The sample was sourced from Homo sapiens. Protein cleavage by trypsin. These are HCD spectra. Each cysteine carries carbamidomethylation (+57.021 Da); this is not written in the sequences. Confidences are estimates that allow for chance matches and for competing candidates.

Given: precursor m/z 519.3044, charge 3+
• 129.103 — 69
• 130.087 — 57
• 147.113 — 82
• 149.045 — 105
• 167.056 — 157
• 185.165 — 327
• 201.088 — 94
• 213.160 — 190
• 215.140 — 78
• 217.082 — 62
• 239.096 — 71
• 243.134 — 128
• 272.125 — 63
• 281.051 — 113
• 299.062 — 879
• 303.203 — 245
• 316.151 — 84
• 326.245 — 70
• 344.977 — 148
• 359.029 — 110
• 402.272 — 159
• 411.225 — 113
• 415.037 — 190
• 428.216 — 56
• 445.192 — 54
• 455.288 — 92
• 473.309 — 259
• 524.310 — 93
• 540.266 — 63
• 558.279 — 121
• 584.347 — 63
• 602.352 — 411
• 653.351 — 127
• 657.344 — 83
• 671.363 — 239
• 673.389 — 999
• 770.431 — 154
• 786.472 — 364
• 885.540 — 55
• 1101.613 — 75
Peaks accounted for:
* 147.113 = y1
* 303.203 = y3
* 402.272 = y4
* 473.309 = y5
* 602.352 = y6
* 673.389 = y7
* 786.472 = y8
* 885.540 = y9
* 1101.613 = y11
* 213.160 = b2
* 326.245 = b3
* 455.288 = b4
* 671.363 = b6
* 770.431 = b7
* 129.103 = y1-H2O
* 130.087 = y1-NH3
* 584.347 = y6-H2O
* 524.310 = b5-H2O
* 653.351 = b6-H2O
* 185.165 = a2
* 201.088 = int. AE
* 215.140 = int. LE-CO
* 217.082 = int. ES
* 243.134 = int. LE
* 272.125 = int. AEA
* 316.151 = int. SEV
* 445.192 = int. ESEV
Best candidate: VILESEVIAEAVGVK
Assignment confidence: 99%
Elemental formula: C70H122N16O23
Precursor mass error: +2.9 ppm
Explained intensity: 68%
Cleavages seen: 11 of 14
Species: Homo sapiens
Measured neutral mass: 1554.891 Da
Residues whose order the peaks leave open: V1-I2, S5-E6, G13-V14